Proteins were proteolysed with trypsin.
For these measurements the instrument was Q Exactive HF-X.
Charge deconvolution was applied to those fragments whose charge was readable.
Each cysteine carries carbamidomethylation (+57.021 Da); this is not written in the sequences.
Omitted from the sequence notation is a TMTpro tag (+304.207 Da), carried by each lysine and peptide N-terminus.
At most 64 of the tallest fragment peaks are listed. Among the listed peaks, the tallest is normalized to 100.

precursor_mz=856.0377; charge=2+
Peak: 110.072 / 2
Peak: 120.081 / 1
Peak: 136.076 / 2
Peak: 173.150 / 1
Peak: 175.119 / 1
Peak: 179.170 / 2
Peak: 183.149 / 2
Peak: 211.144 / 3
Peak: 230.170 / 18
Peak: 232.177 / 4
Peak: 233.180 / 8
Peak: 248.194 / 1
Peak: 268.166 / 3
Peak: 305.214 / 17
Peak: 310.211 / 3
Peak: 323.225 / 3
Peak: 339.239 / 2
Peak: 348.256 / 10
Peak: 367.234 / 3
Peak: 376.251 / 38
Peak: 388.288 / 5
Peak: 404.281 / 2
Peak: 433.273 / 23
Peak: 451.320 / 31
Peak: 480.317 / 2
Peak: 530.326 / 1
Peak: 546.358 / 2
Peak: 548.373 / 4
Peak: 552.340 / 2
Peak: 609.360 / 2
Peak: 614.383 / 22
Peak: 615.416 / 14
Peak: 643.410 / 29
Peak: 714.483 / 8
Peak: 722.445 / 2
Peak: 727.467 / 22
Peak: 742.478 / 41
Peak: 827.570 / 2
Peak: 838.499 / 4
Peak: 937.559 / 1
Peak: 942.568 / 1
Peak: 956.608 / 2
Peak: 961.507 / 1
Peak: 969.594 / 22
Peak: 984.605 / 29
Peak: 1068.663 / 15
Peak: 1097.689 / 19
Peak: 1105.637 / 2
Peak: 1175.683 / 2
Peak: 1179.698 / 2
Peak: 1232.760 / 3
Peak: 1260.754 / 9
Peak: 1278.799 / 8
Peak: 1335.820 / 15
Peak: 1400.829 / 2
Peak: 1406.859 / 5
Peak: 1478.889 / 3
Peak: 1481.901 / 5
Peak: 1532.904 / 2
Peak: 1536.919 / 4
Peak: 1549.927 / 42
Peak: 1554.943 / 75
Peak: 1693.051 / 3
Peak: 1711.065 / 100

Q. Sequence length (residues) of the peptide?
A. It has 10 residues.

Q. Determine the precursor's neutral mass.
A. Take the m/z, subtract 1.00728, multiply what remains by 2, and you get 1710.061 Da.

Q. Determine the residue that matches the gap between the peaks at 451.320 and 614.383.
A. Observed difference: 163.063. Matching residue: tyrosine (Y). Residue mass: 163.063.

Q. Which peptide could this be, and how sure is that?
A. AGPIVIELYK, 99%

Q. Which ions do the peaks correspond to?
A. {"imm Y": 136.08, "internal PI-CO": 183.15, "internal PI": 211.14, "internal GPI": 268.17, "cleaved tag": 305.21, "internal PIV": 310.21, "a1+": 348.26, "internal GPIV": 367.23, "b1+": 376.25, "b2+": 433.27, "y1+": 451.32, "b3+": 530.33, "internal PIVIE": 552.34, "y2+": 614.38, "a4+": 615.42, "b4+": 643.41, "a5+": 714.48, "y3+": 727.47, "b5+": 742.48, "y4-H2O+": 838.50, "a7+": 956.61, "y5+": 969.59, "b7+": 984.61, "y6+": 1068.66, "b8+": 1097.69, "a9+": 1232.76, "b9+": 1260.75, "y8+": 1278.80, "y9+": 1335.82, "parent+": 1711.07}

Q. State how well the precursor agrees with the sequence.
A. The calculated m/z is 856.0361, so the error is +1.8 ppm.

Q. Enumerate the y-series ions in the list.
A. y1, y2, y3, y5, y6, y8 and y9.

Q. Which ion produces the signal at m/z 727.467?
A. m/z 727.467 is assigned as y3+, that is, the last 3 residues (LYK), charge 1+.

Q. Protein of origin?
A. Axin interactor, dorsalization-associated protein isoform X1 (AIDA, A0A9F2R2D5), residues 272 to 281.